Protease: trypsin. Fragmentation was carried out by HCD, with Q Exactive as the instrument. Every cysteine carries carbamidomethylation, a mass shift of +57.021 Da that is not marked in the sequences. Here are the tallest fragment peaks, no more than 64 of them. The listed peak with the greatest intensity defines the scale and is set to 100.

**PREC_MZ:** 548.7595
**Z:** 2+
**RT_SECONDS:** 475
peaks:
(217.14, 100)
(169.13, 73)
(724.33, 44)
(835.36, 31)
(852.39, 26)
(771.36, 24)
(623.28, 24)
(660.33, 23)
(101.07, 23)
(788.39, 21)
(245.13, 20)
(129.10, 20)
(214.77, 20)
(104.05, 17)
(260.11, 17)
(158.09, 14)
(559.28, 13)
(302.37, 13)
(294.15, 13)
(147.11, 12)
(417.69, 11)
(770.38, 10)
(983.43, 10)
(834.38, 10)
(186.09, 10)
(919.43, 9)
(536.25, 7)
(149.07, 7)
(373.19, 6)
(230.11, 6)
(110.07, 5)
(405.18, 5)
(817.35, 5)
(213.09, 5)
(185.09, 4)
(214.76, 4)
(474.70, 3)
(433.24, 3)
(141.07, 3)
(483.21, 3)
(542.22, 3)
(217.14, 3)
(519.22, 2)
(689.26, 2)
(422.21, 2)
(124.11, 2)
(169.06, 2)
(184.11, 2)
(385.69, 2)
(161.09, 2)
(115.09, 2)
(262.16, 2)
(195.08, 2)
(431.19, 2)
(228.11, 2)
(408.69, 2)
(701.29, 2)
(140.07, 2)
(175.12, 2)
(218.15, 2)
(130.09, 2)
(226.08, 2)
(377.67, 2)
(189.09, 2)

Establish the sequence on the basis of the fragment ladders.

At charge 2+, a precursor m/z of 548.7595 gives a neutral mass of 1095.504 Da.

Here is the y series, read from the C-terminus and starting from water plus a proton (19.018):
y1 147.11: +128.09 = K
y2 294.15: +147.04 = M(+15.99)
y3 422.21: +128.06 = Q
y4 536.25: +114.04 = N
y5 623.28: +87.03 = S
y6 724.33: +101.05 = T
y7 852.39: +128.06 = Q
y8 983.43: +131.04 = M
From the last y ion to the whole peptide (MH+): 113.08 = L/I

We read the b series from the N-terminus, starting from a proton (1.007):
b2 245.13: +244.12 = a gap that may be F + P, or L/I + M (this step gives no order)
b3 373.19: +128.06 = Q

Record: peptide IMQTSNQM(ox)K, matched; mass 1095.505 Da, calculated. Note that the steps do not separate L from I.

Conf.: 0.99
Fragment assignments: 217.14 [a2], 724.33 [y6], 835.36 [y7-17], 852.39 [y7], 623.28 [y5], 660.33 [y6-64], 101.07 [imm. Q], 788.39 [y7-64], 245.13 [b2], 129.10 [y1-18], 104.05 [imm. M], 260.11 [int MQ], 559.28 [y5-64], 294.15 [y2], 147.11 [y1], 417.69 [y7-18^2+], 983.43 [y8], 834.38 [y7-18], 919.43 [y8-64], 536.25 [y4], 373.19 [b3], 230.11 [int QT], 405.18 [y3-17], 483.21 [y8-18^2+], 519.22 [y4-17], 422.21 [y3], 161.09 [int TS-28], 431.19 [int QTSN], 130.09 [y1-17], 189.09 [int TS]